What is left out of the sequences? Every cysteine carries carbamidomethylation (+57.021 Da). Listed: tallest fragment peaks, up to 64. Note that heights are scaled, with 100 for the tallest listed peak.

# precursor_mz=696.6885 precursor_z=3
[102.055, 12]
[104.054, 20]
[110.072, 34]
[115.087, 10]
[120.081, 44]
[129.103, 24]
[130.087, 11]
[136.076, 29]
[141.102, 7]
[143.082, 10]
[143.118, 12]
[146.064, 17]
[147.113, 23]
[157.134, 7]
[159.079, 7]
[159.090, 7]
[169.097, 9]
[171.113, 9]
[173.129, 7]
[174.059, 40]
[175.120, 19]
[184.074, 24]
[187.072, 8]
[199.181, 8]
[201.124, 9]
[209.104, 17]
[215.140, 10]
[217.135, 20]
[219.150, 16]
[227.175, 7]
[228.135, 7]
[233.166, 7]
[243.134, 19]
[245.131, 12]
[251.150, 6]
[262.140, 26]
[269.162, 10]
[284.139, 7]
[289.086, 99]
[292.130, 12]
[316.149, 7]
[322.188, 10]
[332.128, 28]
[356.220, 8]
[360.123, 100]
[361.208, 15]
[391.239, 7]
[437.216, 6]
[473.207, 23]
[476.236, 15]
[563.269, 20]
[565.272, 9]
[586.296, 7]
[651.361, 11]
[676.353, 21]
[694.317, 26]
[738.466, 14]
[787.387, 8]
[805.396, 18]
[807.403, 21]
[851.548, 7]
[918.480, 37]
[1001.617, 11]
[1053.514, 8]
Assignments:
y1+ 147.113
y3+ 391.239
b2+ 209.104
b3+ 322.188
b4+ 437.216
b5+ 565.272
b6+ 694.317
b7+ 807.403
y1-H2O+ 129.103
y1-NH3+ 130.087
int. ATE(+14.02) 316.149
imm(E) 102.055
imm(M) 104.054
imm(H) 110.072
imm(F) 120.081
Assignment: AHIDQELPFMATE(+14.02)SILMK
Posterior probability: 0.35
Other possibilities: none of these [0.65]
Precursor neutral mass: 2087.044 Da

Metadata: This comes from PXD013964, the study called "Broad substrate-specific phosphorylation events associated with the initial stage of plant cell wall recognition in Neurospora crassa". Species: Neurospora crassa. The enzyme used for digestion was trypsin. Acquired on Q Exactive.